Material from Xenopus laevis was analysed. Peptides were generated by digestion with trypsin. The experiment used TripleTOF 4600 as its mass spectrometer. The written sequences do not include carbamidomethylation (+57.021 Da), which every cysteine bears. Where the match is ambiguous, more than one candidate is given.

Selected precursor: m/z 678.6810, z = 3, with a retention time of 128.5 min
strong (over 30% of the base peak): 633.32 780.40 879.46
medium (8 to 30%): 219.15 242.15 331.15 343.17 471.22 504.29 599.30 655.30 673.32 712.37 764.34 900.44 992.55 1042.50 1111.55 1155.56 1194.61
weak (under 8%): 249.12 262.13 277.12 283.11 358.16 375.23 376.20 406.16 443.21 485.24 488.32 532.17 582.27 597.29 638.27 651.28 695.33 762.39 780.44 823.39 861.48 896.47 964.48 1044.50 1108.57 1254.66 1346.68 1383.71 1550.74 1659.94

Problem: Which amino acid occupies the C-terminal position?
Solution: R (arginine).

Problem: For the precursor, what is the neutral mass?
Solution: 2033.021 Da. Working: subtract the proton mass 1.00728 from the m/z, then multiply by 3.

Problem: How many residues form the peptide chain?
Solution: Its length is 19 residues.

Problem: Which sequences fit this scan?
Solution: AAVQDGGLQSDLVFEEISR, probability 99%

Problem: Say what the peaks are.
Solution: 242.15 is b3 | 343.17 is int VQD | 375.23 is y3 | 406.16 is int FEE | 485.24 is b5 | 504.29 is y4 | 582.27 is b7-NH3 | 599.30 is b7 | 633.32 is y5 | 695.33 is b8-NH3 | 712.37 is b8 | 762.39 is y6-H2O | 780.40 is y6 | 823.39 is b9-NH3 | 879.46 is y7 | 992.55 is y8 | 1042.50 is b11 | 1155.56 is b12 | 1194.61 is y10 | 1254.66 is b13 | 1383.71 is b14-H2O

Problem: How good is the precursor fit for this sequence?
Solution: From the calculated m/z, 678.6761, an error of +7.2 ppm follows.

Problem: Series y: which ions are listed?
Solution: y3, y4, y5, y6, y7, y8 and y10.

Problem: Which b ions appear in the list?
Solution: b3, b5, b7, b8, b11, b12 and b13.

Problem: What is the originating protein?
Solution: Peroxisomal multifunctional enzyme type 2 (hsd17b4.L, Q6GMC3), residues 619 to 637; the same sequence is also encoded elsewhere (other genes: 1).